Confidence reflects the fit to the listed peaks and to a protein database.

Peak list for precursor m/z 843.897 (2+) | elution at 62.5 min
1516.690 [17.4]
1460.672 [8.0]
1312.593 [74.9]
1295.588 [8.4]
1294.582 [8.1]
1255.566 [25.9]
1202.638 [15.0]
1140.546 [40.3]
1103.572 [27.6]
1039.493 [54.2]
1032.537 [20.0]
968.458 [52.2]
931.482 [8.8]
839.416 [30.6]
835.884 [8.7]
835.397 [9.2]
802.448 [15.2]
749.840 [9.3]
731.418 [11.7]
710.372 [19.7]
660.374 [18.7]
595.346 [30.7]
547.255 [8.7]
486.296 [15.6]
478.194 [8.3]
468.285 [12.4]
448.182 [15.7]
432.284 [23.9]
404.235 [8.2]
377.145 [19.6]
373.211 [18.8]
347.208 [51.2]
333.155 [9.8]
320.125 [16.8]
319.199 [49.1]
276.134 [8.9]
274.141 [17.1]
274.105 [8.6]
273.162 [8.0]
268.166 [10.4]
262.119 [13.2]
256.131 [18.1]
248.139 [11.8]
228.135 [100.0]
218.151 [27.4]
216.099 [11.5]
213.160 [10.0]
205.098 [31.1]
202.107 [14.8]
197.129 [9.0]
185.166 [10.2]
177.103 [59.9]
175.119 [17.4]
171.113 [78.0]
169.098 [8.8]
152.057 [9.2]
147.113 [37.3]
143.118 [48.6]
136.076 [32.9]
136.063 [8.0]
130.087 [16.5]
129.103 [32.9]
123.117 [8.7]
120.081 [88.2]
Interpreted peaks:
mz,ion
120.081,imm(F)
129.103,y1-18
130.087,y1-17
136.076,imm(Y)
143.118,a2
147.113,y1
171.113,b2
177.103,internal GF-28
205.098,internal GF
218.151,y2
228.135,b3
262.119,internal GFG
274.105,internal GDT
276.134,internal AGF
319.199,y3
320.125,internal FGD
333.155,internal AGFG
377.145,internal GFGD
432.284,y4
547.255,b6
595.346,y5
710.372,y6
749.840,y14-18(2+)
839.416,y7
968.458,y8
1039.493,y9
1140.546,y10
1255.566,y11
1294.582,y12-18
1295.588,y12-18 13C
1312.593,y12
1516.690,y14
Matches:
* VAGFGDTAEEDYLTAK (99%)
PTMs: none
Chemical formula: C74H111N17O28
Monoisotopic mass: 1685.7784 Da
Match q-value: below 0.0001
Protein: Heat shock protein 70-putative (Hsp, D7FNB5)
Organism: Ectocarpus siliculosus
Neutral mass: 1685.779 Da
Residues whose order the peaks leave open: V1-A2

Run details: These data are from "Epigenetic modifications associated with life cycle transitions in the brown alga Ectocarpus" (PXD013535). Organism(s): Ectocarpus siliculosus. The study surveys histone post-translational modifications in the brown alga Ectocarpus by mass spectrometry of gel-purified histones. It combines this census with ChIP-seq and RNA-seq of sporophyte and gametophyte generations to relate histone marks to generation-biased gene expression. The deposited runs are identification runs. Histones acid-extracted from isolated nuclei, TCA-precipitated, separated on 14% SDS-PAGE; bands excised and digested with trypsin/LysC (or chymotrypsin, ArgC, elastase); nanoLC-MS/MS on Q Exactive HF-X or TripleTOF 6600, Mascot search. The sample: strain: Ec32; material: histones from isolated nuclei; extract: acid-extracted histones, SDS-PAGE gel band, protease digest. Protease used: trypsin. Precursors were fragmented using HCD; instrument: Q Exactive HF-X.